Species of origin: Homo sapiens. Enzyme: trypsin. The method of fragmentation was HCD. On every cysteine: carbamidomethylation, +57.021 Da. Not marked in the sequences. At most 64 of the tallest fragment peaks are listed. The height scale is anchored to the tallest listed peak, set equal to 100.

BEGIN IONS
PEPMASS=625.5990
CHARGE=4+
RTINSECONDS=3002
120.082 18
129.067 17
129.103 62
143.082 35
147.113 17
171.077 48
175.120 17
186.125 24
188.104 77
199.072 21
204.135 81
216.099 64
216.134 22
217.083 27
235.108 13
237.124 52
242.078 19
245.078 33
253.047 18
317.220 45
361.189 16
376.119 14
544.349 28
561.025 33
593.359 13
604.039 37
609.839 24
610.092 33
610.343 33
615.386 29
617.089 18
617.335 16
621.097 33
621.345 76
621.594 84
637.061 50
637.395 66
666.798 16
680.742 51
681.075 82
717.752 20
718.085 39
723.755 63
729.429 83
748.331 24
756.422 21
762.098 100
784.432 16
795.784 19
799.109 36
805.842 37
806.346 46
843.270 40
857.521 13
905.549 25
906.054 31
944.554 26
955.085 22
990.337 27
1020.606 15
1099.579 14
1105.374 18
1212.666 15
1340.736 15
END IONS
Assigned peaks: 147.113 y1; 204.135 y2; 317.220 y3; 544.349 y6; 615.386 y7; 729.429 y8; 857.521 y9; 944.554 y10; 593.359 y12(2+); 561.025 y16(3+); 905.549 y17(2+); 604.039 y17(3+); 955.085 y18(2+); 637.061 y18(3+); 1020.606 y19(2+); 680.742 y19(3+); 723.755 y20(3+); 762.098 y21(3+); 795.784 y22(3+); 216.099 b2; 129.103 y1-H2O; 186.125 y2-H2O; 199.072 b2-NH3; 188.104 a2; 621.097 p-H2O(4+); 621.345 p-NH3(4+); 129.067 internal AG; 216.134 internal SK; 217.083 internal TD; 245.078 internal DE; 376.119 internal DEM; 621.594 p-NH3(4+)+i; 637.395 y18(3+)+i; 681.075 y19(3+)+i; 906.054 y17(2+)+i
Best match: NTDEMVELRILLQSKNAGAVIGK
Certainty: secure, 99%
Mods: none
Precursor error: +5.7 ppm
Explained intensity: 66%
Backbone bonds with an ion: 16 of 22
From protein: Heterogeneous nuclear ribonucleoprotein K (HNRNPK, P61978)
Location: 38-60
Taxon: Homo sapiens